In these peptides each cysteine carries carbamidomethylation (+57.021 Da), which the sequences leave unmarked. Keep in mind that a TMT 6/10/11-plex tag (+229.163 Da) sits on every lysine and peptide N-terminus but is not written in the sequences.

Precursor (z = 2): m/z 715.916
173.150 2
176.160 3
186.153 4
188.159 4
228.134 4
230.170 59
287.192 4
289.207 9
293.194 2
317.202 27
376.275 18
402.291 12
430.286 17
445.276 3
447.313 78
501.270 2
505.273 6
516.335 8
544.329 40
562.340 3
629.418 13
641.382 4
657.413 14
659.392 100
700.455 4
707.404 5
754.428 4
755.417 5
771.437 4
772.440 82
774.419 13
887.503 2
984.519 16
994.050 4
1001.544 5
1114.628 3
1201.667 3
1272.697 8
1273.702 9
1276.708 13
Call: SLNIDPDAK (0.99)
Molecular formula: C57[13C]8H109N13[15N]2O20 | Calculated monoisotopic mass: 1429.8182 Da | Share of listed intensity explained: 88% | Cleavages seen: 8 of 8 | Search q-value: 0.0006 | Protein match: Endoplasmin (HSP90B1, P14625) | Location: 746-754 | Organism: Homo sapiens | Precursor neutral mass: 1429.817 Da | Specificity: one end was not made by the enzyme | Order not fixed by the main ion series: none
Fragment ions: internal LN = 228.134, whole tag = 230.170, a_1 = 289.207, b_1 = 317.202, y_1 = 376.275, a_2 = 402.291, b_2 = 430.286, y_2 = 447.313, a_3 = 516.335, b_3 = 544.329, y_3 = 562.340, a_4 = 629.418, y_4-H2O = 641.382, b_4 = 657.413, y_4 = 659.392, prec-NH3²⁺ = 707.404, b_5-H2O = 754.428, b_5-NH3 = 755.417, b_5 = 772.440, y_5 = 774.419, y_6 = 887.503, b_7 = 984.519, y_7 = 1001.544, y_8 = 1114.628

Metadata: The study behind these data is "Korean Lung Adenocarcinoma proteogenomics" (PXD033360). Organism(s): Homo sapiens. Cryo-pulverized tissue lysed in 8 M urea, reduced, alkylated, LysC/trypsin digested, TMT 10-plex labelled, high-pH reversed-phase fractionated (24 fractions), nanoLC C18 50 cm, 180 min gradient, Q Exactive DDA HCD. Sample conditions: material: lung tissue; clinical group: never-smoker lung adenocarcinoma without EGFR or ALK alteration; extract: tryptic peptides, high-pH reversed-phase fraction, global proteome; fraction: 16. Proteolysis was carried out with trypsin. Acquisition: HCD on Q Exactive.